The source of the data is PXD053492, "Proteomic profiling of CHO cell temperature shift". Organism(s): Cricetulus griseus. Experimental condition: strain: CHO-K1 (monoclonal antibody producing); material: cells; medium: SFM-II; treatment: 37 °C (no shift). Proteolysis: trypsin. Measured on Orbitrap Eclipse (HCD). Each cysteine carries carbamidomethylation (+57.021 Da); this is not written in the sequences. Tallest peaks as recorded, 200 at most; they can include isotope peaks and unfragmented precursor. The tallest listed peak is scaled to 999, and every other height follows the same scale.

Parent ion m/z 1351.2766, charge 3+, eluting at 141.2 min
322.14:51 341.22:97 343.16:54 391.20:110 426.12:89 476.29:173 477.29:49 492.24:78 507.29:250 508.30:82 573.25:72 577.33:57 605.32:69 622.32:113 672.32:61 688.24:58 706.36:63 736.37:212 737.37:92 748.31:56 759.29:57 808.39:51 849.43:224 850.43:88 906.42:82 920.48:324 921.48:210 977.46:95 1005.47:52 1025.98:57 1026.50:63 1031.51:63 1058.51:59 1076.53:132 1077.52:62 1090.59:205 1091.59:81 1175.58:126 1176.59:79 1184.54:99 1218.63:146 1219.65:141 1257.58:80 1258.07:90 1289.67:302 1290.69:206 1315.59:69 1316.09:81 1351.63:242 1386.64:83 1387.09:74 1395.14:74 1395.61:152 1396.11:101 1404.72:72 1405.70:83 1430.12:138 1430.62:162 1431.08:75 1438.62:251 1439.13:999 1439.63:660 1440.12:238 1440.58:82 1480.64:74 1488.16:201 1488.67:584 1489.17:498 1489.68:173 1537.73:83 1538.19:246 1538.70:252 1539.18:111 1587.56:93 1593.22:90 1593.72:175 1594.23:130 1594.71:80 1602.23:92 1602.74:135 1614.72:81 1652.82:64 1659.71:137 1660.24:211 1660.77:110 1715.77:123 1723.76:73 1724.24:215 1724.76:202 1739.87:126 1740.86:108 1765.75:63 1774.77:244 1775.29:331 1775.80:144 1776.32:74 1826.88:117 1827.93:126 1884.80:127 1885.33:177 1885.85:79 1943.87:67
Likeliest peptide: GILGYTEDQVVSCDFN(+0.98)SDSHSSTFDAGAGIALNDNFVK
Estimated confidence: probable, 90%
Formula: C174H259N45O65S; Explained intensity: 69%; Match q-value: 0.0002; Order taken from the database: G1-L3, D14-F15, N16-D18, S19-H20, T23-F24, G27-A28, G29-I30, N35-K38
Fragment ions: internal GYT at 322.14; b4 at 341.22; internal DQV at 343.16; y4 at 507.29; y4 isotope at 508.30; a6 at 577.33; b6 at 605.32; y5 at 622.32; y6 at 736.37; y6 isotope at 737.37; y7 at 849.43; y7 isotope at 850.43; y8 at 920.48; y8 isotope at 921.48; b9 at 977.46; y20++ at 1025.98; b10-H2O at 1058.51; b10 at 1076.53; y10 at 1090.59; y10 isotope at 1091.59; b11 at 1175.58; b11 isotope at 1176.59; y23++ at 1184.54; y12 at 1218.63; y13 at 1289.67; y13 isotope at 1290.69; y25++ at 1315.59; y25++ isotope at 1316.09; y26-NH3++ at 1387.09; y26++ at 1395.61; y26++ isotope at 1396.11; y14 at 1404.72; y27-H2O++ at 1430.12; y27-H2O++ isotope at 1430.62; y27++ at 1439.13; y27++ isotope at 1439.63; y27++ 2nd isotope at 1440.12; y28++ at 1488.67; y28++ isotope at 1489.17; y28++ 2nd isotope at 1489.68; y29++ at 1538.19; y29++ isotope at 1538.70; y30-H2O++ at 1593.22; y30-H2O++ isotope at 1593.72; y30-H2O++ 2nd isotope at 1594.23; y30++ at 1602.23; y30++ isotope at 1602.74; y16 at 1652.82; y31++ at 1659.71; b33++ at 1715.77; y32++ at 1724.24; y32++ isotope at 1724.76; y17 at 1739.87; y17 isotope at 1740.86; y33-H2O++ at 1765.75; y33++ at 1774.77; y18 at 1826.88; y35++ at 1884.80